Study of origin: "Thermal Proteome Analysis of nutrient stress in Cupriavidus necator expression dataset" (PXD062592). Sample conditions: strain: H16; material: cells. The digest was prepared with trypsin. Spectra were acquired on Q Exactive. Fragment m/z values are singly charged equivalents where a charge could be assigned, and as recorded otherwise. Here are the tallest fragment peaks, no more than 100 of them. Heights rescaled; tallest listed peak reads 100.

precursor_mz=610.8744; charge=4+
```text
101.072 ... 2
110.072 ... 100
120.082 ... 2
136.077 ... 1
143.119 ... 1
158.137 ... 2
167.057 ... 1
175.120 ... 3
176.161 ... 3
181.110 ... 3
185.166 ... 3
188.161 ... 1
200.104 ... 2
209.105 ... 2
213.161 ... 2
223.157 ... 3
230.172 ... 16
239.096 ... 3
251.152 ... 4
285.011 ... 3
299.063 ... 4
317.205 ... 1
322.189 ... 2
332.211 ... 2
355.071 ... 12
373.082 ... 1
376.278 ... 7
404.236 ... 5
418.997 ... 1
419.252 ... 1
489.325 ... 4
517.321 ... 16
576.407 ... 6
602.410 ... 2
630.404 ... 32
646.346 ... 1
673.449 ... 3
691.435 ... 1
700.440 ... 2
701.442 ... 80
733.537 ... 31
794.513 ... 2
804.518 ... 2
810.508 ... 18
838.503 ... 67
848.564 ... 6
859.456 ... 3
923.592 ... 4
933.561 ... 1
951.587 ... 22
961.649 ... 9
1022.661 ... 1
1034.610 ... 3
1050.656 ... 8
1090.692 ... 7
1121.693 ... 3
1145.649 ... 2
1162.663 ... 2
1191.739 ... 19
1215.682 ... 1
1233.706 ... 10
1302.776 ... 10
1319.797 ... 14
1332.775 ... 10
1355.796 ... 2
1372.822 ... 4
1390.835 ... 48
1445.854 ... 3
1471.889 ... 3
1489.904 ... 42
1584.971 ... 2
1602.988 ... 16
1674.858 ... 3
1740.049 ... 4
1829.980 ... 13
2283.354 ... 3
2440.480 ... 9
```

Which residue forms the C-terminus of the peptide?
Lysine, i.e. K.

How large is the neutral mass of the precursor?
2439.468 Da, found by subtracting 1.00728 from the m/z and multiplying the difference by 4.

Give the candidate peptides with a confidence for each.
(tmt)-SSLLAHLVAQTELDK(tmt)K(tmt)
Chance of being right: 0.99
Competing matches: none found

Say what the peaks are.
y1: 376.28
y2: 733.54
y3: 848.56
y4: 961.65
y5: 1090.69
y6: 1191.74
y7: 1319.80
y8: 1390.84
y9: 1489.90
y10: 1602.99
y11: 1740.05
b1: 317.21
b2: 404.24
b3: 517.32
b4: 630.40
b5: 701.44
b6: 838.50
b7: 951.59
b8: 1050.66
b9: 1121.69
y7-NH3: 1302.78
y8-H2O: 1372.82
y9-H2O: 1471.89
y10-H2O: 1584.97
a3: 489.33
a4: 602.41
a5: 673.45
a6: 810.51
a7: 923.59
a8: 1022.66
precursor: 2440.48
internal AH-CO: 181.11
internal LV-CO: 185.17
internal AQ: 200.10
internal AH: 209.11
internal LV: 213.16
internal HL-CO: 223.16
internal HL: 251.15
internal LAH: 322.19
imm Q: 101.07
imm H: 110.07
cleaved tag: 230.17